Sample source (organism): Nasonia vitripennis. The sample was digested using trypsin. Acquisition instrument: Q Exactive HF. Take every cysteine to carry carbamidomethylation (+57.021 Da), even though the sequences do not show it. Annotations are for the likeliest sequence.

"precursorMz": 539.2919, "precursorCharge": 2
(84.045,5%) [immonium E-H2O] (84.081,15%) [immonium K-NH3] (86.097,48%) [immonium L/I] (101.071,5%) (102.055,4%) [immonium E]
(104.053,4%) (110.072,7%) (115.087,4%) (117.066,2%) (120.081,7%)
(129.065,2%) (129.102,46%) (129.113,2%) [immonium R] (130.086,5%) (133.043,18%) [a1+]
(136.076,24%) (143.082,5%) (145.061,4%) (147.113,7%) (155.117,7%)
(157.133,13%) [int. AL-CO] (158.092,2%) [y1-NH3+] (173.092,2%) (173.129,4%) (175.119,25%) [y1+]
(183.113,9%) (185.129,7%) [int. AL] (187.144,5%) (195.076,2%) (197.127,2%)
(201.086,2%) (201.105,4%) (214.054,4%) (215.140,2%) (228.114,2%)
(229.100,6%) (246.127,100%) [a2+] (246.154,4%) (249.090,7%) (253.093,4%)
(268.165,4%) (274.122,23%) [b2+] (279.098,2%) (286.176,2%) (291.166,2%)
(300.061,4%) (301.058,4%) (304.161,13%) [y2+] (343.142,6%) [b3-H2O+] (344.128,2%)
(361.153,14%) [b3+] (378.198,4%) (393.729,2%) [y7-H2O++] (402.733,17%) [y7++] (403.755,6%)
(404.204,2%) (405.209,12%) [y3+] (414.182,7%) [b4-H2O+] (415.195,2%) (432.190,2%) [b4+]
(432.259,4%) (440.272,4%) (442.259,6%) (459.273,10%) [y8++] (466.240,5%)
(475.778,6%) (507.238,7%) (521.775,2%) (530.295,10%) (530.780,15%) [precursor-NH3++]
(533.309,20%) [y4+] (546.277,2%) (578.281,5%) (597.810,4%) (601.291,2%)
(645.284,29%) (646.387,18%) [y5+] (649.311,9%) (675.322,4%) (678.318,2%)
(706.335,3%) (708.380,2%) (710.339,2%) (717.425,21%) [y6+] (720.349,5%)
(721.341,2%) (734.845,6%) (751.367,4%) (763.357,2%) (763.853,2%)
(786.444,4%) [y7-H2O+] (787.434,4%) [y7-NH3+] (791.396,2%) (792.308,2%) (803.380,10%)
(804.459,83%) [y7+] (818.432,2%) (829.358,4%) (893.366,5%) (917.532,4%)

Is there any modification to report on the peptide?
The answer is no.

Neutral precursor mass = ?
The value is 1076.569 Da, the product of (m/z − 1.00728) and 2.

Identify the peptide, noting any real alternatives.
1) CLSALKTER 99%
Apparently also in the isolation window: ITDHDKLAAAAESSGK/3 at m/z 538.61, with y1+ 147.113, b2+ 215.140, y3+ 291.166, y4+ 378.198, y5+ 507.238, y6+ 578.281, y7+ 649.311, y8+ 720.349